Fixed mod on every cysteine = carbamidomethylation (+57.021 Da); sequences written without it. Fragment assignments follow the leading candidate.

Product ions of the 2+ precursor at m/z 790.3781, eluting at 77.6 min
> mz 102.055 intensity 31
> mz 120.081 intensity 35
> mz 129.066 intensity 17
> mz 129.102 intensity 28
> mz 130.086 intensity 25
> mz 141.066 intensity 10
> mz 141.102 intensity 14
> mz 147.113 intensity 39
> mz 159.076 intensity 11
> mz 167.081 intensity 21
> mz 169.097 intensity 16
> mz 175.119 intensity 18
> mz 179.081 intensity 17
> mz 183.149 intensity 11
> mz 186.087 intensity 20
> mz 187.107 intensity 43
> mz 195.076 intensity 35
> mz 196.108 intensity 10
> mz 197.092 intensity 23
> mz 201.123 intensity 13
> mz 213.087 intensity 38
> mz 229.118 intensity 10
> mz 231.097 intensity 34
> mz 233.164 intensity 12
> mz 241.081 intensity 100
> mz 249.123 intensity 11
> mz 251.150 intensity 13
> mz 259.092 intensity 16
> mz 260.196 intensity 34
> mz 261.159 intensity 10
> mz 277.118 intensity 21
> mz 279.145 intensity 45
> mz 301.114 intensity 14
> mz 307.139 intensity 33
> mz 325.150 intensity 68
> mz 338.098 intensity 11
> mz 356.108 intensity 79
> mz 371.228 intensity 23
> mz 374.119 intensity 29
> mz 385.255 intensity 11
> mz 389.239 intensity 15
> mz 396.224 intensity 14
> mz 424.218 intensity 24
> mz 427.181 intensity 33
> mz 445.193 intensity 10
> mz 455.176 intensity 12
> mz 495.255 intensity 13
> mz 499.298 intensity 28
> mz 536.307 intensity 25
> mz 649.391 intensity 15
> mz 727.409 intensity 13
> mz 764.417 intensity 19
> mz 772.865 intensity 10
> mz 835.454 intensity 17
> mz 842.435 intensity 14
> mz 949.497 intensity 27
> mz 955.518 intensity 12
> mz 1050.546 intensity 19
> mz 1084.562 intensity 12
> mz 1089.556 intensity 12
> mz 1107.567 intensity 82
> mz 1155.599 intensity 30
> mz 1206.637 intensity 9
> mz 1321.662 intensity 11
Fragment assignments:
y1	147.11
y2	260.20
y3	389.24
y4	536.31
y5	649.39
y6	764.42
y7	835.45
y8	949.50
y9	1050.55
y10	1107.57
y11	1206.64
y12	1321.66
b2	259.09
b3	374.12
y1-H2O	129.10
y1-NH3	130.09
y3-H2O	371.23
y10-H2O	1089.56
b2-H2O	241.08
b3-H2O	356.11
b4-H2O	455.18
a1	102.06
a2	231.10
int(GT-H2O)	141.07
int(GT)	159.08
int(NA)	186.09
int(DL-CO)	201.12
int(DL)	229.12
int(LF-CO)	233.16
int(FE-CO)	249.12
int(LF)	261.16
int(FE)	277.12
int(NAD)	301.11
imm(F)	120.08
Peptide call: EEDVGTNADLFEIK
Assignment confidence: very strong
Mods: none | Theoretical neutral mass: 1578.7413 Da | Precursor error: +0.2 ppm | Intensity explained: 57% | Bond coverage: 12 of 13 | Taxon: Brugia malayi | Residues whose order the peaks leave open: none

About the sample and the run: Sample from Brugia malayi. Enzyme: trypsin. Fragment spectra were generated by HCD and measured on Q Exactive.